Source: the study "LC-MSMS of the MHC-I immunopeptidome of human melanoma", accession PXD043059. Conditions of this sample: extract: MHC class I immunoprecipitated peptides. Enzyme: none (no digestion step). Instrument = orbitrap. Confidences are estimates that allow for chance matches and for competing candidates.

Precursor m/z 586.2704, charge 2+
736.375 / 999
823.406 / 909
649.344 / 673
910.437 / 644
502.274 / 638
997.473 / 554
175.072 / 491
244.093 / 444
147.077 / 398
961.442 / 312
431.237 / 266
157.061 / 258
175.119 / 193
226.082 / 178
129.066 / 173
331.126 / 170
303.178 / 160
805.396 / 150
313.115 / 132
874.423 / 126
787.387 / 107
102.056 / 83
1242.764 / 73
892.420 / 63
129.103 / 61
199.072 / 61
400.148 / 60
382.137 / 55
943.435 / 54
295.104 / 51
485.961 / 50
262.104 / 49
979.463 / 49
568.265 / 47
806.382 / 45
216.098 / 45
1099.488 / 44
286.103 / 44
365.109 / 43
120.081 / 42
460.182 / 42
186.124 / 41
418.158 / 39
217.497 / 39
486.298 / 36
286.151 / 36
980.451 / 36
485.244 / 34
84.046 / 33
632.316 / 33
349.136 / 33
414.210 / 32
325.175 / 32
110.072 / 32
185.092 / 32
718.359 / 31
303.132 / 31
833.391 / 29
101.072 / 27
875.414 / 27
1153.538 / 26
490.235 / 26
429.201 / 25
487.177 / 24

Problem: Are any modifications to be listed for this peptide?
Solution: No, none to report.

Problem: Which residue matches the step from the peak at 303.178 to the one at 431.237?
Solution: The step is 128.059; glutamine (Q) has residue mass 128.059 and matches it.

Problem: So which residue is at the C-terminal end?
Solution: Arginine, R.

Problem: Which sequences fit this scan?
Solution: SSSSSSFAQQR
Match confidence: 99%

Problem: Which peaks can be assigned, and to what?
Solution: {"84.046": "imm. Q-NH3", "101.072": "imm. Q", "120.081": "imm. F", "147.077": "a2", "157.061": "b2-H2O", "175.072": "b2", "175.119": "y1", "244.093": "b3-H2O", "262.104": "b3", "286.151": "y2-NH3", "303.178": "y2", "325.175": "y5++", "331.126": "b4-H2O", "349.136": "b4", "414.210": "y3-NH3", "418.158": "b5-H2O", "431.237": "y3", "485.244": "y4-NH3", "490.235": "y9-H2O++", "502.274": "y4", "632.316": "y5-NH3", "649.344": "y5", "718.359": "y6-H2O", "736.375": "y6", "805.396": "y7-H2O", "806.382": "y7-NH3", "823.406": "y7", "892.420": "y8-H2O", "910.437": "y8", "979.463": "y9-H2O", "980.451": "y9-NH3", "997.473": "y9"}

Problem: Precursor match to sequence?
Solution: Error in ppm: -0.2 (calculated m/z 586.2705).